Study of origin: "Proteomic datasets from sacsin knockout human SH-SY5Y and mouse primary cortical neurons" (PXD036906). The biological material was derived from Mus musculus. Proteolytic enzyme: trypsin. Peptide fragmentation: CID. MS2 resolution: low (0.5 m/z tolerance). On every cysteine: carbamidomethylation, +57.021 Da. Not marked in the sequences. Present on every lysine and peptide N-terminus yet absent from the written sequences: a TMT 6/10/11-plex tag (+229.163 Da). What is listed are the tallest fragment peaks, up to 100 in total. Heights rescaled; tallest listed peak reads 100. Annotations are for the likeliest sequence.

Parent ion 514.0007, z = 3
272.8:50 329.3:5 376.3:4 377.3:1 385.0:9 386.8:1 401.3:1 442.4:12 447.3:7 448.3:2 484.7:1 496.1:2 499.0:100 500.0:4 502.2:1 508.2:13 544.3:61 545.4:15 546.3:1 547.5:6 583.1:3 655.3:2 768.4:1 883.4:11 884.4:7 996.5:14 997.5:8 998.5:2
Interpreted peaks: 376.3 y1, 447.3 y2, 544.3 y3, 272.8 y3++, 329.3 y4++, 655.3 b4, 768.4 b5, 385.0 b5++, 883.4 b6, 442.4 b6++, 996.5 b7, 499.0 b7++, 547.5 b8++, 583.1 b9++, 508.2 precursor-H2O+++, 377.3 y1 13C, 448.3 y2 13C, 545.4 y3 13C, 884.4 b6 13C, 997.5 b7 13C
Assignment: ILQALDLPAK, secure
Mods: only the fixed ones
Calculated monoisotopic mass: 1538.9802 Da
Precursor mass error: +0.1 ppm
Intensity explained: 96%
Cleavages seen: 6 of 9
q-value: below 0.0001
Precursor neutral mass: 1538.980 Da
Order taken from the database: I1-A4